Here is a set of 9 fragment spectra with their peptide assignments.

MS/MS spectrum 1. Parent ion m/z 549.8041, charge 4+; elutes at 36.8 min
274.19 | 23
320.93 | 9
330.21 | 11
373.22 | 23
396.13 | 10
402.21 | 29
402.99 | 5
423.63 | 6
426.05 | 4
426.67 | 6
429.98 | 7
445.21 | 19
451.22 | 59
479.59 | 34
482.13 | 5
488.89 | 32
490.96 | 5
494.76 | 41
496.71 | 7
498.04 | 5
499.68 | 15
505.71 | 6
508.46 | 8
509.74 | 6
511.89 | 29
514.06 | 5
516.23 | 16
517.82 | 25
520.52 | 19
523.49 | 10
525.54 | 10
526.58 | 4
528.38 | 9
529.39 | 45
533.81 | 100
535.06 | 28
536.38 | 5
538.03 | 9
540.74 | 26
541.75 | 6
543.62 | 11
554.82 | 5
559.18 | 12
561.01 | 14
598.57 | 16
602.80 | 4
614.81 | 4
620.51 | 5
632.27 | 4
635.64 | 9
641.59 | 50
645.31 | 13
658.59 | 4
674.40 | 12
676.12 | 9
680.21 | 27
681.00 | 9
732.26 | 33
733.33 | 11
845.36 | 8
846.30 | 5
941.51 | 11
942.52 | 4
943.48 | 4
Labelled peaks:
mz,ion
274.19,y2
451.22,b6 3+
488.89,b7 3+
494.76,b3 2+
496.71,y8 2+
516.23,y4
540.74,y9 2+
602.80,b5 2+
641.59,b11 3+
645.31,y5
732.26,y6
733.33,y6 iso1
845.36,y7
846.30,y7 iso1
Peptide call: [TMTpro]-NK[TMTpro]HESM[Oxidation]ISELEVR
Match probability: 0.99

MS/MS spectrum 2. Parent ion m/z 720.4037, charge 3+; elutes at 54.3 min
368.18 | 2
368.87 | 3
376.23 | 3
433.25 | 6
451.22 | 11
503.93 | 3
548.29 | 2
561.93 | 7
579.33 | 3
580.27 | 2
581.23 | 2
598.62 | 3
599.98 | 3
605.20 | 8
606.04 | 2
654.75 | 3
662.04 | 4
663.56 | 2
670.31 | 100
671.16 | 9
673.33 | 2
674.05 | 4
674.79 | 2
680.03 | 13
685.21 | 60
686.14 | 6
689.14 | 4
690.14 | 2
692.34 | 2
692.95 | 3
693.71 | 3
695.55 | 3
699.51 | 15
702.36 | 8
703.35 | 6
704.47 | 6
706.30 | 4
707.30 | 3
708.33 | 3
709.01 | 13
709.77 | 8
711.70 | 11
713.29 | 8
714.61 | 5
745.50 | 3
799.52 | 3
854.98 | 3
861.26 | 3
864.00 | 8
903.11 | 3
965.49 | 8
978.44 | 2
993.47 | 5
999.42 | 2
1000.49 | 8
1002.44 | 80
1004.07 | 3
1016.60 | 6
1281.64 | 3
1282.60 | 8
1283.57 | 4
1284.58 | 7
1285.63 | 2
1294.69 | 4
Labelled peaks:
mz,ion
451.22,y1
662.04,y8 2+
706.30,b3-H2O
864.00,y11 2+
965.49,b5
1294.69,b8
Peptide call: [TMTpro]-QQYLQSIEEREK[TMTpro]
Match probability: 0.90

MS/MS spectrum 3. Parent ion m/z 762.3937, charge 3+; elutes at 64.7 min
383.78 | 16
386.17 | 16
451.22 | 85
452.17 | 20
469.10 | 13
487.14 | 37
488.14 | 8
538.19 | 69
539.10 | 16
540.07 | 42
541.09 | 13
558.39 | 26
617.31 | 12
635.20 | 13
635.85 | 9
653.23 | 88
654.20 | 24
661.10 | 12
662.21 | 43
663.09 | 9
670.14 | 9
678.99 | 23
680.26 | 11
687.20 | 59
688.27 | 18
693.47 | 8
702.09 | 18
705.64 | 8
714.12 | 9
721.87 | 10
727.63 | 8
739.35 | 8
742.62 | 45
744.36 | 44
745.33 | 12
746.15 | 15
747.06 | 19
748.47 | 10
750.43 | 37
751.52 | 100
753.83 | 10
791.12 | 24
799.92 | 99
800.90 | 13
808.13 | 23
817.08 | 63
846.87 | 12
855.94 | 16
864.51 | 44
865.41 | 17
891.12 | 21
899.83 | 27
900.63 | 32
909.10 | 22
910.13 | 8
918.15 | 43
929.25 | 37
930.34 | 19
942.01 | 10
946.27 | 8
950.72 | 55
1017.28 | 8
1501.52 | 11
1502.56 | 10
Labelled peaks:
mz,ion
383.78,y4 2+
386.17,b3
451.22,y1
452.17,y1 iso1
469.10,b4-H2O
487.14,b4
488.14,b4 iso1
538.19,y2
539.10,y2 iso1
540.07,b5-H2O
541.09,b5-H2O iso1
635.85,y9 2+
653.23,y3
654.20,y3 iso1
678.99,y10 2+
687.20,b6
688.27,b6 iso1
714.12,y11 2+
744.36,b7
745.33,b7 iso1
751.52,b15-H2O 2+
799.92,y13 2+
817.08,b16 2+
864.51,y14 2+
899.83,y15 2+
909.10,b18-H2O 2+
918.15,b18 2+
929.25,b9
930.34,b9 iso1
950.72,y16 2+
Peptide call: [Acetyl]-TEITAEGNASTTTTVIDSK[TMTpro]
Match probability: 0.99

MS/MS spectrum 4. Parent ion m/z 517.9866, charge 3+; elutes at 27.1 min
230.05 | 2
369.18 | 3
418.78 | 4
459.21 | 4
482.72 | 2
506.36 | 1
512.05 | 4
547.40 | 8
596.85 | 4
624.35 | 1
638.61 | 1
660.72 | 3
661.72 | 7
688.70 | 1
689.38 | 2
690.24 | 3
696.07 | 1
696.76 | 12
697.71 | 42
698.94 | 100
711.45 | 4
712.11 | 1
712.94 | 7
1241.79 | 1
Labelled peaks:
mz,ion
369.18,b1 2+
418.78,b2 2+
459.21,y4
512.05,p-H2O 3+
547.40,b4 2+
596.85,b5 2+
660.72,b6 2+
689.38,b7 2+
Peptide call: [TMTpro]-K[TMTpro]VQEVQGR
Match probability: 0.99

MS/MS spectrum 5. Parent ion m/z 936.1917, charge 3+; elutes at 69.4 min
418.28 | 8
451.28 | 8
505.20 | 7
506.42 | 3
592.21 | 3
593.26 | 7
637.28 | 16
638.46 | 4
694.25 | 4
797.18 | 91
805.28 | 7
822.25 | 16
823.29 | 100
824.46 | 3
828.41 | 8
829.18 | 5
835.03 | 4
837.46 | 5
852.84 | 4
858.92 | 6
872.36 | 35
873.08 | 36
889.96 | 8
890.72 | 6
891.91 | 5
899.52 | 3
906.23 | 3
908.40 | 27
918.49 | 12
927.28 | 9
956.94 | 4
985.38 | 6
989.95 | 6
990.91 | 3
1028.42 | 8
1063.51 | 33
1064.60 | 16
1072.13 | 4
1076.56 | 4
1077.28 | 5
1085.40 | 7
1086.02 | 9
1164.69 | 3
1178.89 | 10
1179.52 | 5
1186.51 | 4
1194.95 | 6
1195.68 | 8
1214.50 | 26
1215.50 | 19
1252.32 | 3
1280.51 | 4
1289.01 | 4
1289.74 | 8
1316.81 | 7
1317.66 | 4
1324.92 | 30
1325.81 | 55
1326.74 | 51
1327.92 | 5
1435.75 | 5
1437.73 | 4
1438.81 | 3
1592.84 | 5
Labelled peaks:
mz,ion
418.28,b1
451.28,y1
505.20,b2
637.28,y2
638.46,y2 iso1
797.18,y8 2+ or y15 3+
828.41,b4
837.46,y4
872.36,b10 2+
889.96,y10 2+
927.28,b5
985.38,b12 2+
989.95,y12 2+
1028.42,b6
1063.51,y6
1064.60,y6 iso1
1086.02,b14 2+
1178.89,b15 2+
1194.95,y15 2+
1214.50,b8
1215.50,b8 iso1
1592.84,y8
Peptide call: [TMTpro]-LSC[Carbamidomethyl]YVTGEPK[TMTpro]PETVWK[TMTpro]
Match probability: 0.99

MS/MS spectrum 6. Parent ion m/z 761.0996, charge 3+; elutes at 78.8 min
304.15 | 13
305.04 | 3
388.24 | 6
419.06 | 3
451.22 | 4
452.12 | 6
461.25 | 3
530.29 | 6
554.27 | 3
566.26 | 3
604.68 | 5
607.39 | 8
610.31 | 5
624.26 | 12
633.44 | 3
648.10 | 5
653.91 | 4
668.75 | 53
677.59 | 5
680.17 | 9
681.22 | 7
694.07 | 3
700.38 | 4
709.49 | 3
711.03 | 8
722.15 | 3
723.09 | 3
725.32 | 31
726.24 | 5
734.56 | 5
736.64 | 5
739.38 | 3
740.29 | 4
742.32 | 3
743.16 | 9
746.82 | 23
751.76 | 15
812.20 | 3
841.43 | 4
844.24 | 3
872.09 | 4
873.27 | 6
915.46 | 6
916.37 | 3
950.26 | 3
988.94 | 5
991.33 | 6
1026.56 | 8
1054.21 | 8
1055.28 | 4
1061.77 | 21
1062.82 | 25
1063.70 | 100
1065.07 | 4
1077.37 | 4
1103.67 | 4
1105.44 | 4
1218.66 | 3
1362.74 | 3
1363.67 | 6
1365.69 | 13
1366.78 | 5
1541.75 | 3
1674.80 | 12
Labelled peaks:
mz,ion
304.15,y2 2+
452.12,b1
607.39,y2
633.44,b10-H2O 2+
740.29,b5
872.09,y13 2+
915.46,y14 2+
1054.21,b14 2+
1063.70,b8
1218.66,y7
1674.80,b13
Peptide call: [TMTpro]-FSGGSPILGYYLDK[TMTpro]R
Match probability: 0.99

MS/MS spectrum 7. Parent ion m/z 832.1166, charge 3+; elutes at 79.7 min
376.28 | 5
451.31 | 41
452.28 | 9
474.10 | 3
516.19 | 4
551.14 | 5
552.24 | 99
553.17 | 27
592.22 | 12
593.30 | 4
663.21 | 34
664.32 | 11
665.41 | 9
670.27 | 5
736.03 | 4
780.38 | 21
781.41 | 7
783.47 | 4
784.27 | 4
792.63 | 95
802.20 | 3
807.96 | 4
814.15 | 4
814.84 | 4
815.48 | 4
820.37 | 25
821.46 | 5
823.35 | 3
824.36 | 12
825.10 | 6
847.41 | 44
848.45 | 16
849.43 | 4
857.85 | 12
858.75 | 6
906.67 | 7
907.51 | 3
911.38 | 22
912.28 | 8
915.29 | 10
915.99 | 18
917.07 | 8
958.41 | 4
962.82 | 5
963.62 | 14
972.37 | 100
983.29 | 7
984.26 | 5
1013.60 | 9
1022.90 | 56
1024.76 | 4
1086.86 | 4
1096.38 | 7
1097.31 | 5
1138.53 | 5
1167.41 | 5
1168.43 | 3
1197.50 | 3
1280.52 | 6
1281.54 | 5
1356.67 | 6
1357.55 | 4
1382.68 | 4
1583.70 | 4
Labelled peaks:
mz,ion
376.28,b1
451.31,y1
452.28,y1 iso1
552.24,y2
553.17,y2 iso1
592.22,b3
593.30,b3 iso1
663.21,b4
664.32,b4 iso1
736.03,b12 2+
780.38,y4
781.41,y4 iso1
783.47,b13-H2O 2+
792.63,b13 2+
815.48,y12-H2O 2+
824.36,y12 2+
847.41,b6
848.45,b6 iso1
857.85,b14 2+
911.38,y5
912.28,y5 iso1
915.29,b15 2+
972.37,b16 2+
1013.60,b17-H2O 2+
1022.90,b17 2+
1138.53,y7
1356.67,b11
1357.55,b11 iso1
1583.70,b13
Peptide call: [TMTpro]-ASEAPSPPDSLNIMDITK[TMTpro]
Match probability: 0.99

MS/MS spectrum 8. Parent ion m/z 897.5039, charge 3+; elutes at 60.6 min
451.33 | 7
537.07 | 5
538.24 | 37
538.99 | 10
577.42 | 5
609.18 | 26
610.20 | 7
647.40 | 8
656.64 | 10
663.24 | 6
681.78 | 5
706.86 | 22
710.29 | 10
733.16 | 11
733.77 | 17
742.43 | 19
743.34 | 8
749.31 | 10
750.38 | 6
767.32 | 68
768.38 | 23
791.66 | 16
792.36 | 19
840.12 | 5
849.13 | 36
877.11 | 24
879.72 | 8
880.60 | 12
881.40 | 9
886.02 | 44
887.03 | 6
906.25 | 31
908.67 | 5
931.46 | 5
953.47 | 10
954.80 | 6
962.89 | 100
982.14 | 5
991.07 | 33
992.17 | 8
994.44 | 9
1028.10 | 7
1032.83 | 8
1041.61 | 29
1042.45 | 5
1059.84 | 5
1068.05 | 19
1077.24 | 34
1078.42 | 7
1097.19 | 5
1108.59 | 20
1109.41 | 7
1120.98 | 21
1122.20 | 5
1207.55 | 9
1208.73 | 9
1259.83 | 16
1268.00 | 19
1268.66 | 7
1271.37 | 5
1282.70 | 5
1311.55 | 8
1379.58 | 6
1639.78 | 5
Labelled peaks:
mz,ion
451.33,y1
538.24,y2
609.18,y3
610.20,y3 iso1
656.64,b9 2+
663.24,b3
706.86,b10 2+
710.29,y4
733.77,b11-NH3 2+ or b11-H2O 2+
742.43,b11 2+
749.31,y5-H2O
767.32,y5
768.38,y5 iso1
792.36,b12 2+
849.13,b13 2+
880.60,y6
906.25,b14 2+
953.47,b15-H2O 2+
962.89,b15 2+
982.14,b16-H2O 2+
991.07,b16 2+
994.44,y7
1041.61,b17 2+
1068.05,b18-H2O 2+
1077.24,b18 2+
1108.59,y8
1109.41,y8 iso1
1120.98,b19 2+
1207.55,y9
1311.55,b9
1379.58,y11
Peptide call: [TMTpro]-RSDTGLYTITAVNNLGTASK[TMTpro]
Match probability: 0.99

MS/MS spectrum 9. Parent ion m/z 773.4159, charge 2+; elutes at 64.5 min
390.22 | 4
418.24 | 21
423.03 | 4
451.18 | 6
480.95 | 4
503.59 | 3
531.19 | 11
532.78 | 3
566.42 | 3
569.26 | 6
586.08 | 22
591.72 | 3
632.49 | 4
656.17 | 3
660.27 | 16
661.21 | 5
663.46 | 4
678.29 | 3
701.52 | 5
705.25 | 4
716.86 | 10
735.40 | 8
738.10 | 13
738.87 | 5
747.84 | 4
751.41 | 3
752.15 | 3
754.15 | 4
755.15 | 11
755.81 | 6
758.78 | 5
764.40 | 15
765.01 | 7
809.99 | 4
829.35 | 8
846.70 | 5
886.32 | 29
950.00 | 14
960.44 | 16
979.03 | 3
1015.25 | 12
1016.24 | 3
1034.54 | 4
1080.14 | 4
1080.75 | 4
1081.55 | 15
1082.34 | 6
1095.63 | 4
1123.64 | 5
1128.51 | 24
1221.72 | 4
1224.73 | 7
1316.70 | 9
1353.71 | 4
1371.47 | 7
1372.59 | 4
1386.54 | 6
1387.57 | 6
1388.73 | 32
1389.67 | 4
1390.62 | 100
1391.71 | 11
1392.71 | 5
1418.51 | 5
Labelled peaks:
mz,ion
390.22,a1
418.24,b1
423.03,y3
531.19,b2
569.26,y4-NH3
586.08,y4
632.49,a3
660.27,b3
661.21,b3 iso1
764.40,p-H2O 2+
829.35,y6
886.32,y7
960.44,b6
1015.25,y8
1016.24,y8 iso1
1123.64,b7
1128.51,y9
1224.73,b8
1353.71,b9-H2O
1371.47,b9
1372.59,b9 iso1
Peptide call: [TMTpro]-LLEGNEYTFR
Match probability: 0.99

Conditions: Sample organism: Homo sapiens. Proteins were proteolysed with trypsin. Mass spectrometer: Orbitrap Fusion Lumos. Fragmentation method: CID. Fragments were measured at unit resolution, so match them within 0.5 m/z.